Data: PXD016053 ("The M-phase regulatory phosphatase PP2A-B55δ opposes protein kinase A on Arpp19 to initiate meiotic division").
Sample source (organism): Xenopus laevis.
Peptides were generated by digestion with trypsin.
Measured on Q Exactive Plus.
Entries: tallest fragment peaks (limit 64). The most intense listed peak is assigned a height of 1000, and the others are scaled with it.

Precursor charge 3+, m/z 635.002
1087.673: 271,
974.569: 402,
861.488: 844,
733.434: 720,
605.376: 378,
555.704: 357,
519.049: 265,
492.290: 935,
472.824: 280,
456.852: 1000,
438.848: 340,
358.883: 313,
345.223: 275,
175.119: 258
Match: DGSAADEGLLLQQLFAVR
P(correct): 90%
Close rivals: none
Modified residues: none
Monoisotopic mass: 1901.9847 Da
Backbone bonds with an ion: 7 of 17
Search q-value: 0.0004
Taxon: Xenopus laevis
Order taken from the database: D1-L10, A16-V17
Peaks accounted for: y4 = 492.290 | y7 = 861.488 | y6 = 733.434 | y8 = 974.569 | y5 = 605.376 | y3 = 345.223 | y1 = 175.119